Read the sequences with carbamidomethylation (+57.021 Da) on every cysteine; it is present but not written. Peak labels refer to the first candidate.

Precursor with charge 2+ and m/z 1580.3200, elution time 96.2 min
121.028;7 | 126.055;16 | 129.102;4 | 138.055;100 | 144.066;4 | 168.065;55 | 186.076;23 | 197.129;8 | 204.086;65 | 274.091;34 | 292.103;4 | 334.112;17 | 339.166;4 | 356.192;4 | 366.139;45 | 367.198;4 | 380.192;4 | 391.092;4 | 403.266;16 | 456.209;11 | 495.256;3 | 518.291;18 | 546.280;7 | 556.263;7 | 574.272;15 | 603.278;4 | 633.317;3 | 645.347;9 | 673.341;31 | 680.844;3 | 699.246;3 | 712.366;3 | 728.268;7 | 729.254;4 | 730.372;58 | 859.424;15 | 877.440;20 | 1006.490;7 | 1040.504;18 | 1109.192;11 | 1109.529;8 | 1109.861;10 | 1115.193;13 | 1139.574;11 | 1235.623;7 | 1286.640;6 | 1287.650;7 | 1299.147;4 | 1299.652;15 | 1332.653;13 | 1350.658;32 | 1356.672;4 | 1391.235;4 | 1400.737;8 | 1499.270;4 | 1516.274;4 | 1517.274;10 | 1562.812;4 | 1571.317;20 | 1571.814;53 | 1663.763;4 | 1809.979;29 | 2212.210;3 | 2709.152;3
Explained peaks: 403.27 = y3 | 518.29 = y4 | 633.32 = y5 | 730.37 = y6 | 877.44 = y7 | 1040.50 = y8 | 1139.57 = y9 | 1286.64 = y10 | 1809.98 = y15 | 380.19 = b3 | 574.27 = b5 | 673.34 = b6 | 859.42 = b7 | 1006.49 = b8 | 1235.62 = b10 | 1350.66 = b11 | 129.10 = y1-H2O | 712.37 = y6-H2O | 556.26 = b5-H2O | 1332.65 = b11-H2O | 546.28 = a5 | 645.35 = a6 | 1571.32 = p-H2O++ | 1571.81 = p-NH3++ | 456.21 = internal PDDK | 1287.65 = y10 M+1
Possible peptides:
#1 EHIGHVWFTKDPSIILFVYFPDDKQK: 98%
Modified residues: none | Formula: C152H219N35O39 | Theoretical neutral mass: 3158.6229 Da | Precursor error: +0.8 ppm | Bonds covered: 15 of 25 | Source protein: Lipocalin/cytosolic fatty-acid binding domain-containing protein (LOC100050100, A0A9L0RPN5) | Residues: 114-139 | Residues the ladder does not order: E1-I3, G4-H5, T9-K10, P12-L16, K24-K26

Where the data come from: The sample was obtained from Equus caballus. 50 µg of each product digested by modified FASP (3K MWCO filter, DTT reduction, iodoacetamide alkylation) with trypsin or GluC for 16 h, C18 ZipTip desalting; LC-MS/MS on Q Exactive. Protease: trypsin. The mass spectrometer used for acquisition was Q Exactive.